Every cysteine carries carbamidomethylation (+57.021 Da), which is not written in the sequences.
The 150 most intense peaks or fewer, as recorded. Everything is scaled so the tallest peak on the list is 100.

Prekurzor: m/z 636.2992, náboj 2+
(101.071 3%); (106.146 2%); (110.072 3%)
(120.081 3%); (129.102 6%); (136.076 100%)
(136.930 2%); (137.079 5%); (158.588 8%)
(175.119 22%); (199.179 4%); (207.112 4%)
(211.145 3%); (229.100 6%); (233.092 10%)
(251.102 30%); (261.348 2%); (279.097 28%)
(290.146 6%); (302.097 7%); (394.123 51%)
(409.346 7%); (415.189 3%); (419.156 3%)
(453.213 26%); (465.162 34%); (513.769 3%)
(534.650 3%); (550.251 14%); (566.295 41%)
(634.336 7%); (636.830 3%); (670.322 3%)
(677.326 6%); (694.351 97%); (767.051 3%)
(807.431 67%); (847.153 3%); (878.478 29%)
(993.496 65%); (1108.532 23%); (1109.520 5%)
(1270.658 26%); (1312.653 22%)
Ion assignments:
m/z 175.12: y1 +R
m/z 290.15: y2 +D
m/z 453.21: y3 +Y
m/z 566.30: y4 +L
m/z 694.35: y5 +Q
m/z 807.43: y6 +I
m/z 878.48: y7 +A
m/z 993.50: y8 +D
m/z 1108.53: y9 +D
m/z 279.10: b2 +YD
m/z 394.12: b3 +D
m/z 465.16: b4 +A
m/z 677.33: y5-NH3
m/z 251.10: a2
m/z 302.10: internal-DDA
m/z 101.07: imm Q
m/z 136.08: imm Y
m/z 137.08: imm Y+i
Candidate: YDDAIQLYDR (99%)
Elemental formula: C56H82N14O20; Precursor error: +0.7 ppm; Bonds covered: 9 of 9; Neutral mass: 1270.584 Da; Stretches of unproven order: none

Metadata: Organism(s): Homo sapiens. Sample details: strain: HCT116; material: cells; treatment: DSP crosslinking; extract: immunoprecipitation, on-bead tryptic digest. Proteins were cut into peptides with trypsin. Measured on Q Exactive Plus. Processing: isotope clusters collapsed and converted to charge 1; other peaks left as measured.